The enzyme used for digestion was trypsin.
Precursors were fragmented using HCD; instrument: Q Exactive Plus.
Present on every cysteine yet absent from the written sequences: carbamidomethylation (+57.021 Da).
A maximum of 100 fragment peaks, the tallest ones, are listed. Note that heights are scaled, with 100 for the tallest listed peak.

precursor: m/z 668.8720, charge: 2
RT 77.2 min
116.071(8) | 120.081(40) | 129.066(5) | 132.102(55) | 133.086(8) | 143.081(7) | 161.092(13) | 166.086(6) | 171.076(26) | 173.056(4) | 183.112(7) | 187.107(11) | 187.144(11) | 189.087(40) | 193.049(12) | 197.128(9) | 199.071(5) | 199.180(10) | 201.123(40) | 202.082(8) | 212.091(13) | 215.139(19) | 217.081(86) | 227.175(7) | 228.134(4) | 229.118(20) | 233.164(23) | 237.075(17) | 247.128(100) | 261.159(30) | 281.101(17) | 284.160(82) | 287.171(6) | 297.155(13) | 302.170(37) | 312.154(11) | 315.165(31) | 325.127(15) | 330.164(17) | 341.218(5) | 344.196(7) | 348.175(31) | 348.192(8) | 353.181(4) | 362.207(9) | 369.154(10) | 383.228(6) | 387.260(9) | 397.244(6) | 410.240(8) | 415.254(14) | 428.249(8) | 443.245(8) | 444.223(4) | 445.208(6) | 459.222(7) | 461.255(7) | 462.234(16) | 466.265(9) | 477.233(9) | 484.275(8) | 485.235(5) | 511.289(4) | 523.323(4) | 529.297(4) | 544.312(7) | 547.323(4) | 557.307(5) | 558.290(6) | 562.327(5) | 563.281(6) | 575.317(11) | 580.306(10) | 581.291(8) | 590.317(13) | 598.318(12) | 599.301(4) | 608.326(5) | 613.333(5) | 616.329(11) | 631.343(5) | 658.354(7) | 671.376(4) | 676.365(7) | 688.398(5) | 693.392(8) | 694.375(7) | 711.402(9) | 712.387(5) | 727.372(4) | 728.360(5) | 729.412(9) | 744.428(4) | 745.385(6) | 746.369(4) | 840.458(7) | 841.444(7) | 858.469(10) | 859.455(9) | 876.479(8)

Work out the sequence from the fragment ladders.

Neutral mass 1335.729 Da (precursor m/z 668.8720, 2+).

y ladder, starting at 19.018 for water plus a proton, read from the C-terminus:
y1 132.102: +113.084 = L/I
y2 247.128: +115.026 = D
y3 348.175: +101.047 = T
y4 461.255: +113.080 = L/I
y5 608.326: +147.071 = F
Interval from the last y ion to the full peptide (MH+): 728.41 = unidentified residues

Beginning at a proton (1.007), read the b ions from the N-terminus:
b2 189.087: +188.080 = a gap, perhaps G + M, or S + T
b3 302.170: +113.083 = L/I
b4 415.254: +113.084 = L/I
b5 529.297: +114.043 = N
b6 616.329: +87.032 = S
b7 729.412: +113.083 = L/I
b8 876.479: +147.067 = F

Combined: <gap 188.080>LLNSLFLTDL. These steps give only the mass of each gap. Read L as L or I.

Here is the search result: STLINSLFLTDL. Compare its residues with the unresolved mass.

- ST: calculated 188.080, observed 188.080
Its calculated mass is 1335.729 Da, and the precursor gives 1335.729.

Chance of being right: 99%
Fragment assignments: y2 = 247.128; TD internal = 217.081; b3-H2O = 284.160; y1 = 132.102; b2 = 189.087; imm F = 120.081; SL internal = 201.123; b3 = 302.170; y3 = 348.175; INS internal = 315.165; LF internal = 261.159; b2-H2O = 171.076; LF-CO internal = 233.164; y2-H2O = 229.118; TL internal = 215.139; y3-H2O = 330.164; NSLF internal = 462.234; b4 = 415.254; a2 = 161.092; INS-H2O internal = 297.155; y5-H2O = 590.317; b6-H2O = 598.318; TL-CO internal = 187.144; b6 = 616.329; LI-CO internal = 199.180; b8-H2O = 858.469; b7 = 729.412; b7-H2O = 711.402; FLT internal = 362.207; b8-NH3 = 859.455; FLTD internal = 477.233; TL-H2O internal = 197.128; a4 = 387.260; y4-H2O = 443.245; NS internal = 202.082; SLF internal = 348.192; b8 = 876.479; LINS internal = 428.249; SL-H2O internal = 183.112; LI internal = 227.175; FLT-H2O internal = 344.196; y4 = 461.255; b4-H2O = 397.244; b7-NH3 = 712.387; LIN internal = 341.218; y5 = 608.326; TD-H2O internal = 199.071; b6-NH3 = 599.301; IN internal = 228.134; b5-H2O = 511.289; b5 = 529.297